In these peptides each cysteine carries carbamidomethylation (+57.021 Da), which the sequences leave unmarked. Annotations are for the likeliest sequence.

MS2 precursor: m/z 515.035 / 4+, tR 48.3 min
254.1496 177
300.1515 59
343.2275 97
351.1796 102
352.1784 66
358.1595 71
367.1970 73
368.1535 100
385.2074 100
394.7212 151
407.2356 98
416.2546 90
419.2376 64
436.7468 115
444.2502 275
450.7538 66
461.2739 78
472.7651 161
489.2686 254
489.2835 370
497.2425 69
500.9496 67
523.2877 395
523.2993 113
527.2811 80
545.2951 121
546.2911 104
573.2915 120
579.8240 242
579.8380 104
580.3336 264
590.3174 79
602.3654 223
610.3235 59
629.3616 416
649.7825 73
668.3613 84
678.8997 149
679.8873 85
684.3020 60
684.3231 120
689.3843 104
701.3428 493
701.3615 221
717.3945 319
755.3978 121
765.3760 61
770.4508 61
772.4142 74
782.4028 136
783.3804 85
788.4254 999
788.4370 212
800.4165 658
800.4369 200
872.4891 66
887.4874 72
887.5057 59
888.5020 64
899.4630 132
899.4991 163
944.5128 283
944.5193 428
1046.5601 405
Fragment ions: 351.1796 b6^2, 394.7212 y7^2, 416.2546 a4, 444.2502 b4, 472.7651 y9^2, 489.2835 y4, 523.2877 y10^2, 545.2951 a5, 573.2915 b5, 579.8240 y11^2, 602.3654 y5, 629.3616 y12^2, 678.8997 y13^2, 684.3231 b6-NH3, 701.3428 b6, 717.3945 y6, 782.4028 b7-H2O, 783.3804 b7-NH3, 788.4254 y7, 800.4165 b7, 887.4874 y8, 899.4991 b8, 944.5128 y9
Likeliest peptide: SKDIEQVVITGVADIAKDR (prob. 99%)
Modifications: none; Chemical formula: C88H153N25O31; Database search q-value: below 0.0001; Observed mass: 2056.111 Da; Order taken from the database: S1-I4, A16-R19

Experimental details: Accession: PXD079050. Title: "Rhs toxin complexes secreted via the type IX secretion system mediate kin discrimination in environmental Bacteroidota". Source species: Chryseobacterium nematophagum. Conditions of this sample: material: culture supernatant (secreted proteins); genotype: wild type; time: overnight culture; extract: TCA precipitation. Digestion was done with trypsin. The instrument in this experiment was timsTOF HT.